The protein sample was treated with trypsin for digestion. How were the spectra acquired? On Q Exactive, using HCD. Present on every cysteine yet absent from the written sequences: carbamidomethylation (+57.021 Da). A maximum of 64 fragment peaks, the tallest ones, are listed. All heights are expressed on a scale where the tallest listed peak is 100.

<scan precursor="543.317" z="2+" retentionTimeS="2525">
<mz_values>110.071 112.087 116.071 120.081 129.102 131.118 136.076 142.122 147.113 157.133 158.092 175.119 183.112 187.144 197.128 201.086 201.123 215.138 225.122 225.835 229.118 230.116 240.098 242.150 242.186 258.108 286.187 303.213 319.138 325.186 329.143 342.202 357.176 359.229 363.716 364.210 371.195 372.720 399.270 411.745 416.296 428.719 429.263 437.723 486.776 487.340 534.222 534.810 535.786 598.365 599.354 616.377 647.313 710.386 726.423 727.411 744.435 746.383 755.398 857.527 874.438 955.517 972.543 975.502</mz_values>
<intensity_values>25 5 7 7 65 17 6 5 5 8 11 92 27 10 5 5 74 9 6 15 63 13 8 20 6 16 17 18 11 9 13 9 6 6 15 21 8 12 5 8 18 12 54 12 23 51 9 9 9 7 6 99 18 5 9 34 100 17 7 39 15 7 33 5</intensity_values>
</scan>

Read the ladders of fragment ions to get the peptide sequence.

From precursor m/z 543.317 and charge 2+, the neutral mass comes to 1084.619 Da.

y-ion ladder, read starting at the C-terminus, from H2O plus a proton (19.018):
y1 175.119: +156.101 = R
y2 303.213: +128.094 = K
y3 416.296: +113.083 = L/I
y5 616.377: +200.081 = a mass that would fit A + E
y6 744.435: +128.058 = Q
y8 972.543: +228.108 = a mass that would fit D + L/I, or E + V, or M + P
Whole peptide (MH+) minus the last y ion: 113.08 = L/I

b series from the N-terminal end, starting value H+ (1.007):
b2 229.118: +228.111 = a mass that would fit D + L/I, or E + V, or M + P
b3 342.202: +113.084 = L/I

Given the precursor mass, the b ion at 229.118 and the y ion at 972.543 break bonds that are 115.03 apart: D

Sequence with mass gaps: LDLQ[200.081 Da]LKR. L = Leu or Ile.

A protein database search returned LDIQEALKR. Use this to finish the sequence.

Gap 200.081 -> EA (200.080)
Peptide mass: 1084.624 Da (calculated).

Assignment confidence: near certain
Fragment matches: 112.087 -> immonium R-NH3, 158.092 -> y1-NH3, 175.119 -> y1, 201.086 -> int. EA, 201.123 -> a2, 229.118 -> b2, 240.098 -> int. QE-H2O, 242.150 -> int. IQ, 242.186 -> int. LK, 258.108 -> int. QE, 286.187 -> y2-NH3, 303.213 -> y2, 329.143 -> int. QEA, 342.202 -> b3, 357.176 -> int. DIQ, 363.716 -> y6-H2O^2+, 364.210 -> y6-NH3^2+, 372.720 -> y6^2+, 399.270 -> y3-NH3, 416.296 -> y3, 429.263 -> y7^2+, 486.776 -> y8^2+, 534.810 -> p-NH3^2+, 598.365 -> y5-H2O, 599.354 -> y5-NH3, 616.377 -> y5, 726.423 -> y6-H2O, 727.411 -> y6-NH3, 744.435 -> y6, 955.517 -> y8-NH3, 972.543 -> y8